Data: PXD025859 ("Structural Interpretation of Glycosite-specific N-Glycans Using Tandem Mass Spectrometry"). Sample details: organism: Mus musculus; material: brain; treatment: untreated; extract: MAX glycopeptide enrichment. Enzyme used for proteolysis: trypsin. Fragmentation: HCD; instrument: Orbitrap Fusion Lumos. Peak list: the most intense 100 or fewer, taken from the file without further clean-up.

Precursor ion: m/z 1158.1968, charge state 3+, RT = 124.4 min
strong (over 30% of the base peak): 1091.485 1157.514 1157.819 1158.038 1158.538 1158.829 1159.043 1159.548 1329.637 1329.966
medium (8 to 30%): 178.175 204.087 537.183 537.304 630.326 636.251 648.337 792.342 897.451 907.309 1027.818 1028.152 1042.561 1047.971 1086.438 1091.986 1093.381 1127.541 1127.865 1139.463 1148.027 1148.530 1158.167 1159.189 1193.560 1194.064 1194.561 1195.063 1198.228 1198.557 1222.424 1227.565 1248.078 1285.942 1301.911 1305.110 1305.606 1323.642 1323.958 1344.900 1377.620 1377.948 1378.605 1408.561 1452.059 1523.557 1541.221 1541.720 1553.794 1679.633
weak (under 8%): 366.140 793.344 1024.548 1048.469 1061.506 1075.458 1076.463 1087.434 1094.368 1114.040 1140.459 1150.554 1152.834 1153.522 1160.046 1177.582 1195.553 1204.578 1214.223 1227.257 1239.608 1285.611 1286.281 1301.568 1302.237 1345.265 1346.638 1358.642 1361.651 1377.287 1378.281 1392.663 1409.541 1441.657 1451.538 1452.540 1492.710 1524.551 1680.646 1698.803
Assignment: SSWVMTC[Carbamidomethyl]AYAPSGNYVAC[Carbamidomethyl]GGLDNIC[Carbamidomethyl]SIYNLK via the M+1 peak [low]
Fragment assignments:
537.304: y4+
897.451: y7+
1239.608: y10+
1193.560: y22++
1086.438: b9+
1139.463: b10-H2O+
1087.434: b9+ isotope
1140.459: b10-H2O+ isotope
1194.064: y22++ isotope
1194.561: y22++ 2nd isotope
1195.063: y22++ 3rd isotope